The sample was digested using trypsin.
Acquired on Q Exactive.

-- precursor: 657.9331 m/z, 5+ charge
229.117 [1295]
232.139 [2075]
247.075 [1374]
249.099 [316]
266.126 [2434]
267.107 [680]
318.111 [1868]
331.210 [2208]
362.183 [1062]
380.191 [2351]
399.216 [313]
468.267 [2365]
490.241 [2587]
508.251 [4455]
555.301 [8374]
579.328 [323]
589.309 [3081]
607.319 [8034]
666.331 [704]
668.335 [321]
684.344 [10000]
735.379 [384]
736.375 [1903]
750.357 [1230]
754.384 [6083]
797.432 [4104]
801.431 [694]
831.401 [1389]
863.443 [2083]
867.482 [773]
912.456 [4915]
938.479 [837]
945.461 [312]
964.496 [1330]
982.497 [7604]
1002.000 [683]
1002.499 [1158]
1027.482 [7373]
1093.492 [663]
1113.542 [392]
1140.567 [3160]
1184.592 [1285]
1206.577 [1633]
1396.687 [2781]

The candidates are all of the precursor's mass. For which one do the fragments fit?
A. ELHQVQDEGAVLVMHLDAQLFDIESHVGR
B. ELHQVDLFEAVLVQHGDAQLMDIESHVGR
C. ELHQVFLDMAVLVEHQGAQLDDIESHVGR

The answer is C. Matched b and y ions by option: 13 for A, 12 for B and 23 for C.

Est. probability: 0.99
Assigned peaks: internal LD at 229.117, y2 at 232.139, internal DM at 247.075, internal EH-H2O at 249.099, internal HQ at 266.126, internal EH at 267.107, internal DMA at 318.111, y3 at 331.210, b3-H2O at 362.183, b3 at 380.191, y7++ at 399.216, y4 at 468.267, b4-H2O at 490.241, b4 at 508.251, y5 at 555.301, a5 at 579.328, b5-H2O at 589.309, b5 at 607.319, y6-H2O at 666.331, y18+++ at 668.335, y6 at 684.344, b6-H2O at 736.375, b6 at 754.384, y7 at 797.432, y15++ at 831.401, b7 at 867.482, y8 at 912.456, y17++ at 945.461, b8-H2O at 964.496, b8 at 982.497, y18++ at 1002.000, y18++ M+1 at 1002.499, y9 at 1027.482, b9 at 1113.542, y10 at 1140.567, b10 at 1184.592, y13 at 1396.687